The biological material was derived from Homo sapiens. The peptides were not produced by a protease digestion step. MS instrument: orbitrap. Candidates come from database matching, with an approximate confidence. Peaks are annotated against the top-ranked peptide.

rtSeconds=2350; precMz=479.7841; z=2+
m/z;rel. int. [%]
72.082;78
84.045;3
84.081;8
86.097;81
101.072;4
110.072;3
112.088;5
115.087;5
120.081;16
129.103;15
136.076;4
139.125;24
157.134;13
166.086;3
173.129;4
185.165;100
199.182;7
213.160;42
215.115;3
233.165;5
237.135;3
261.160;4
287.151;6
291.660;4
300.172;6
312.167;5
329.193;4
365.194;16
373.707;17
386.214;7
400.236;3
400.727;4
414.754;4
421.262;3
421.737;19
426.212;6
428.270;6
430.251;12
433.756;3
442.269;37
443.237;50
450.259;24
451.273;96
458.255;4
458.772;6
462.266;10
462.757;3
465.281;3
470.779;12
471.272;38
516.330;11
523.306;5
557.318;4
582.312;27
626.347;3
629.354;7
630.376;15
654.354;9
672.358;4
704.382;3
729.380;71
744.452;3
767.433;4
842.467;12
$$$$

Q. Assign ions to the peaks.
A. 72.082: Imm-V, 86.097: Imm-L/I, 112.088: Imm-R-NH3, 120.081: Imm-F, 185.165: a2, 213.160: b2, 215.115: y2-NH3, 233.165: int(LF-CO), 261.160: int(LF), 291.660: y6-NH3++, 300.172: y6++, 312.167: y3-NH3, 329.193: y3, 365.194: y7-NH3++, 373.707: y7++, 386.214: y4, 421.737: y8-NH3++, 426.212: y5-NH3, 430.251: y8++, 433.756: b8-NH3++, 442.269: b8++, 443.237: y5, 470.779: p-H2O++, 471.272: p-NH3++, 516.330: b4, 582.312: y6-NH3, 630.376: b6, 729.380: y7-NH3, 842.467: y8-NH3

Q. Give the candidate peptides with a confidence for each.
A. VLFRGGPRG 99%

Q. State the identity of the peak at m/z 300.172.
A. It is y6++ at m/z 300.172: the last 6 residues (RGGPRG), charge 2+.

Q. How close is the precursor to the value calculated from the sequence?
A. From the calculated m/z, 479.7827, an error of +2.9 ppm follows.